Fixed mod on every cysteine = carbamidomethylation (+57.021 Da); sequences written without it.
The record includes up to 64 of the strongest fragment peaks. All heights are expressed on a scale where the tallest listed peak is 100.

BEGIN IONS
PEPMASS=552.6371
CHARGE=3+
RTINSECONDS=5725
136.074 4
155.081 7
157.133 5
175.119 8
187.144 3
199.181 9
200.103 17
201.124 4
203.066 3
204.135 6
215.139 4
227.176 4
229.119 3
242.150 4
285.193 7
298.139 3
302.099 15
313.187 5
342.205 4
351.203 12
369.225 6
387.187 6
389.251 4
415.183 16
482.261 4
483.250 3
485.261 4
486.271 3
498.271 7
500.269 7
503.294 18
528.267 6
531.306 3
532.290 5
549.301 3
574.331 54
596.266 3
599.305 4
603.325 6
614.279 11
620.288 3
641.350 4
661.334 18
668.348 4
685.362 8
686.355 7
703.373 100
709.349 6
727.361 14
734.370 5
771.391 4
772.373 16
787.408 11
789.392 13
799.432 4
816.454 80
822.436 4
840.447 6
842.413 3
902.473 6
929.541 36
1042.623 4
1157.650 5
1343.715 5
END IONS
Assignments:
ion	m/z
y1	175.119
y3	389.251
y4	503.294
y5	574.331
y6	703.373
y7	816.454
y8	929.541
y9	1042.623
y10	1157.650
y12	1343.715
b3	200.103
b4	313.187
b7	614.279
b8	727.361
b9	840.447
y4-NH3	486.271
y6-H2O	685.362
y7-NH3	799.432
b7-H2O	596.266
b8-H2O	709.349
b9-H2O	822.436
a4	285.193
TL-CO internal	187.144
IL-CO internal	199.181
DI-CO internal	201.124
TL internal	215.139
IL internal	227.176
DI internal	229.119
AIG internal	242.150
GED internal	302.099
DIL internal	342.205
IGED internal	415.183
Ranking:
* GAAIGEDILIEANTLR - near certain
Modified residues: none
Calculated monoisotopic mass: 1654.8890 Da
Mass error: +0.3 ppm
Intensity explained: 70%
Backbone bonds with an ion: 11 of 15
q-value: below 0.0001
Source protein: Thioesterase domain-containing protein (g.17425, A0A1B6ETZ1)
Observed mass: 1654.889 Da
Probable co-eluting peptide: TM[+15.9949]VEFLGQMAYPPR [z=3] - y3 369.225, y4 532.290, y5 603.325, y6 734.370

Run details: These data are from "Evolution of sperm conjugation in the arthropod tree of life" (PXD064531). Recorded for this sample: organism: Cuerna striata; material: spermatostyles (pooled from several males); extract: SDS-PAGE gel slice, in-gel tryptic digest; fraction: gel slice 4. Digestion: trypsin. Instrument used: Orbitrap Fusion Lumos.